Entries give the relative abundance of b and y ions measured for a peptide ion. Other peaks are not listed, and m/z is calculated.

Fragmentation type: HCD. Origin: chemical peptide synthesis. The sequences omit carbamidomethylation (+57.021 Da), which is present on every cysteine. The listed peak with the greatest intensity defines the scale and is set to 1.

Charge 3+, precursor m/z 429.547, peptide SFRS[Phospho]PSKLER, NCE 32
175.119 <0.250> "y1" / 209.126 <0.030> "y3++" / 235.108 <0.030> "b2" / 273.174 <0.070> "y4++" / 279.607 <0.010> "b4++" /
304.162 <0.260> "y2" / 316.690 <0.020> "y5++" / 365.216 <0.180> "y6++" / 391.209 <0.210> "b3" / 417.246 <1.000> "y3" /
526.766 <0.040> "y8++" / 545.341 <0.290> "y4" / 558.207 <0.090> "b4" / 600.300 <0.020> "y9++" / 632.373 <0.260> "y5" /
729.425 <0.030> "y6"

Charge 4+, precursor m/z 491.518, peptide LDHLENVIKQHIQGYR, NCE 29
175.119 <0.370> "y1" / 229.118 <0.190> "b2" / 240.134 <0.060> "b4++" / 318.677 <0.140> "y5++" / 338.182 <0.050> "y2" /
366.177 <0.290> "b3" / 387.206 <0.230> "y6++" / 395.204 <0.540> "y3" / 451.236 <0.080> "y7++" / 515.283 <0.920> "y8++" /
523.262 <1.000> "y4" / 533.298 <0.290> "y13+++" / 571.825 <0.800> "y9++" / 578.985 <0.540> "y14+++" / 608.304 <0.230> "b5" /
617.327 <0.380> "y15+++" / 621.359 <0.090> "y10++" / 664.359 <0.280> "b11++" / 678.381 <0.190> "y11++" / 722.347 <0.380> "b6" /
742.902 <0.210> "y12++" / 773.405 <0.400> "y6" / 799.444 <0.150> "y13++" / 821.415 <0.390> "b7" / 901.464 <0.250> "y7" /
1029.559 <0.050> "y8"

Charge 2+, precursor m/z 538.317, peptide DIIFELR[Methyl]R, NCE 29
175.119 <0.300> "y1" / 229.118 <0.330> "b2" / 294.185 <0.010> "y4++" / 342.202 <0.120> "b3" / 367.719 <0.090> "y5++" /
424.261 <0.250> "y6++" / 458.320 <0.100> "y3" / 480.803 <1.000> "y7++" / 489.271 <0.040> "b4" / 587.362 <0.050> "y4" /
618.313 <0.050> "b5" / 734.431 <0.150> "y5" / 847.515 <0.050> "y6" / 901.514 <0.180> "b7"

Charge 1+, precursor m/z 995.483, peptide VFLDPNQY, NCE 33
182.081 <0.050> "y1" / 247.144 <0.380> "b2" / 310.140 <0.270> "y2" / 360.228 <0.050> "b3" / 424.183 <0.150> "y3" /
475.255 <0.210> "b4" / 521.235 <1.000> "y4" / 572.308 <0.030> "b5" / 636.262 <0.100> "y5" / 686.351 <0.090> "b6" /
814.409 <0.080> "b7"

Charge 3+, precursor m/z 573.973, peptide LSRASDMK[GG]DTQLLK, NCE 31
147.113 <0.510> "y1" / 187.144 <0.070> "y3++" / 201.123 <0.080> "b2" / 260.197 <0.250> "y2" / 357.224 <0.060> "b3" /
373.281 <0.110> "y3" / 428.262 <0.040> "b4" / 480.280 <0.130> "y7++" / 501.340 <0.070> "y4" / 502.253 <0.180> "b8++" /
515.294 <0.070> "b5" / 545.800 <0.220> "y8++" / 559.767 <0.070> "b9++" / 602.387 <0.360> "y5" / 630.321 <0.990> "b6" /
674.320 <0.140> "b11++" / 717.414 <1.000> "y6" / 730.862 <0.120> "b12++" / 760.398 <0.120> "y12++" / 761.361 <0.430> "b7" /
787.404 <0.050> "b13++" / 803.914 <0.340> "y13++" / 959.552 <0.180> "y7"

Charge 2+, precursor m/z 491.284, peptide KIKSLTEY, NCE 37
182.081 <1.000> "y1" / 242.186 <0.170> "b2" / 311.124 <0.040> "y2" / 336.226 <0.060> "b6++" / 370.281 <0.080> "b3" /
400.747 <0.010> "b7++" / 412.171 <0.030> "y3" / 457.313 <0.050> "b4" / 570.397 <0.080> "b5" / 671.445 <0.090> "b6" /
740.383 <0.130> "y6" / 800.488 <0.100> "b7" / 853.467 <0.030> "y7"

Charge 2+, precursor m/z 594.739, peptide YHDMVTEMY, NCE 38
182.081 <1.000> "y1" / 301.130 <0.530> "b2" / 313.122 <0.180> "y2" / 416.156 <0.770> "b3" / 442.164 <0.020> "y3" /
504.202 <0.020> "b8++" / 513.207 <0.030> "y8++" / 547.197 <0.370> "b4" / 646.265 <0.260> "b5" / 747.313 <0.090> "b6" /
876.356 <0.110> "b7" / 1007.396 <0.010> "b8"

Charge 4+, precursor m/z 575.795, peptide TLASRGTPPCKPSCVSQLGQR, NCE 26
215.139 <0.135> "b2" / 344.193 <0.022> "b7++" / 344.690 <0.022> "y6++" / 360.199 <0.169> "y3" / 392.719 <0.011> "b8++" /
473.283 <0.135> "y4" / 505.247 <0.011> "b14+++" / 538.601 <0.101> "y14+++" / 566.282 <0.034> "y10++" / 567.280 <0.034> "b16+++" /
601.342 <0.090> "y5" / 630.330 <0.011> "y11++" / 672.335 <0.056> "y18+++" / 687.378 <0.180> "b7" / 688.374 <0.180> "y6" /
696.014 <1.000> "y19+++" / 710.345 <0.011> "y12++" / 733.709 <0.079> "y20+++" / 757.366 <0.067> "b14++" / 758.872 <0.090> "y13++" /
787.442 <0.011> "y7" / 806.900 <0.034> "b15++" / 807.398 <0.124> "y14++" / 850.416 <0.022> "b16++" / 914.446 <0.034> "b17++" /
1131.557 <0.045> "y10"

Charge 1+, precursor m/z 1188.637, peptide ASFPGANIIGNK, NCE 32
147.113 <0.020> "y1" / 261.156 <0.050> "y2" / 306.145 <0.020> "b3" / 318.177 <0.160> "y3" / 403.198 <0.020> "b4" /
431.261 <0.410> "y4" / 460.219 <0.040> "b5" / 531.256 <0.090> "b6" / 544.345 <0.210> "y5" / 645.299 <0.190> "b7" /
658.388 <0.260> "y6" / 729.425 <0.080> "y7" / 758.383 <0.320> "b8" / 786.447 <0.050> "y8" / 871.467 <0.090> "b9" /
883.500 <1.000> "y9" / 928.489 <0.030> "b10" / 1030.568 <0.180> "y10" / 1042.532 <0.020> "b11" / 1117.600 <0.030> "y11"

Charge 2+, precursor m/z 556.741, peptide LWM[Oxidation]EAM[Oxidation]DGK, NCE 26
147.113 <0.040> "y1" / 204.134 <0.080> "y2" / 300.171 <0.420> "b2" / 319.161 <0.030> "y3" / 407.159 <0.070> "y7++" /
447.206 <0.060> "b3" / 466.197 <0.040> "y4" / 500.199 <0.410> "y8++" / 537.234 <0.140> "y5" / 576.249 <0.030> "b4" /
647.286 <0.020> "b5" / 666.276 <0.300> "y6" / 794.321 <0.010> "b6" / 813.312 <1.000> "y7" / 909.348 <0.010> "b7" /
999.391 <0.100> "y8"

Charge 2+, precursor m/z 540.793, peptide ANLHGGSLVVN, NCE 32
133.061 <0.870> "y1" / 232.129 <0.400> "y2" / 299.171 <0.020> "b3" / 425.233 <0.020> "b9++" / 436.230 <0.150> "b4" /
493.252 <0.070> "b5" / 550.273 <0.050> "b6" / 637.305 <0.150> "b7" / 750.389 <0.600> "b8" / 849.458 <1.000> "b9" /
948.526 <0.220> "b10"